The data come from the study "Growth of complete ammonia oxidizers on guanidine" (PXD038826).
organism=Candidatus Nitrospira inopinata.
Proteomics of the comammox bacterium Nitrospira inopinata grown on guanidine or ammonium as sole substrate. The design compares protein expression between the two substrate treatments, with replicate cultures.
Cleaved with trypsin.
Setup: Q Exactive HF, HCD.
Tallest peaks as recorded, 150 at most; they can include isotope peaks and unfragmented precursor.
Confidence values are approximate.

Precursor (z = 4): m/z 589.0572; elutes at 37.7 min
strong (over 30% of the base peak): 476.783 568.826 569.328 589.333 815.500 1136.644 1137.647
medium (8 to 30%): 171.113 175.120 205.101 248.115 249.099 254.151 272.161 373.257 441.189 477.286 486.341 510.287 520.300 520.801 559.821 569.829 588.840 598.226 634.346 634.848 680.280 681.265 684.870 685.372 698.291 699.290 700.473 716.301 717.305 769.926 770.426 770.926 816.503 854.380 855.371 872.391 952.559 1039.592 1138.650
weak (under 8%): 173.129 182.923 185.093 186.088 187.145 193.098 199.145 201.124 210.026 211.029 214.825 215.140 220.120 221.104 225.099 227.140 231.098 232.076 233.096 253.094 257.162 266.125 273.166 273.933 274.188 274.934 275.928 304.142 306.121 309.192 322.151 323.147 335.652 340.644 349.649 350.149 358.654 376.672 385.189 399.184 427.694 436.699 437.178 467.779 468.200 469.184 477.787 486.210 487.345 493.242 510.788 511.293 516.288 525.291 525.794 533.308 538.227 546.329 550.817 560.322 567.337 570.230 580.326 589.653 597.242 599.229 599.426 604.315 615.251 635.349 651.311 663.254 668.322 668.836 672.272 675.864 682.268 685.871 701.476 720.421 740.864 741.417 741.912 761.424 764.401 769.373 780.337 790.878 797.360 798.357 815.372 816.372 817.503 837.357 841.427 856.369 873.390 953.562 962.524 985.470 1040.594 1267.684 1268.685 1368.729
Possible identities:
1) QHGYETVGITMPSHDTIIVVR: 99%
PTMs: none | Calculated monoisotopic mass: 2352.1896 Da | Error: +4.3 ppm | Bonds covered: 19 of 20 | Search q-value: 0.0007 | Order not shown by the fragments: Q1-H2
Fragment assignments:
y1: 175.120
y2: 274.188
y3: 373.257
y4: 486.341
y5: 599.426
y6: 700.473
y7: 815.500
y8: 952.559
y8++: 476.783
y9: 1039.592
y9++: 520.300
y10: 1136.644
y10++: 568.826
y11: 1267.684
y11++: 634.346
y12: 1368.729
y12++: 684.870
y13++: 741.417
y14++: 769.926
y16+++: 580.326
b2: 266.125
b3: 323.147
b4: 486.210
b5: 615.251
b6: 716.301
b6++: 358.654
b7: 815.372
b8: 872.391
b8++: 436.699
b9: 985.470
b9++: 493.242
y2-NH3: 257.162
y8-H2O++: 467.779
y10-H2O++: 559.821
y12-H2O++: 675.864
b2-H2O: 248.115
b2-NH3: 249.099
b3-NH3: 306.121
b4-H2O: 468.200
b4-NH3: 469.184
b5-H2O: 597.242
b5-NH3: 598.226
b6-H2O: 698.291
b6-H2O++: 349.649
b7-H2O: 797.360
b7-H2O++: 399.184
b8-H2O: 854.380
b8-NH3: 855.371
b8-H2O++: 427.694
GI internal: 171.113
TV-CO internal: 173.129
PS internal: 185.093
IT-CO internal: 187.145
VV internal: 199.145
TV internal: 201.124
TM-CO internal: 205.101
IT internal: 215.140
SH internal: 225.099
ET internal: 231.098
TM internal: 233.096
HD internal: 253.094
GIT-H2O internal: 254.151
GIT internal: 272.161
PSH-H2O internal: 304.142
PSH internal: 322.151
PSHD internal: 437.178
PSHDT internal: 538.227
PSHDTI internal: 651.311
GIT internal iso1: 273.166
b6-H2O++ iso1: 350.149
y8++ iso1: 477.286
y8++ iso2: 477.787
y4 iso1: 487.345
y9++ iso1: 520.801
y10-H2O++ iso1: 560.322
y10++ iso1: 569.328
y10++ iso2: 569.829
b5-NH3 iso1: 599.229
y11++ iso1: 634.848
y11++ iso2: 635.349
y12++ iso1: 685.372
y12++ iso2: 685.871
b6-H2O iso1: 699.290
y6 iso1: 701.476
b6 iso1: 717.305
y13++ iso1: 741.912
y14++ iso1: 770.426
y14++ iso2: 770.926
b7-H2O iso1: 798.357
b7 iso1: 816.372
y7 iso1: 816.503
y7 iso2: 817.503
b8-NH3 iso1: 856.369
b8 iso1: 873.390
y8 iso1: 953.562
y9 iso1: 1040.594
y10 iso1: 1137.647
y10 iso2: 1138.650
y11 iso1: 1268.685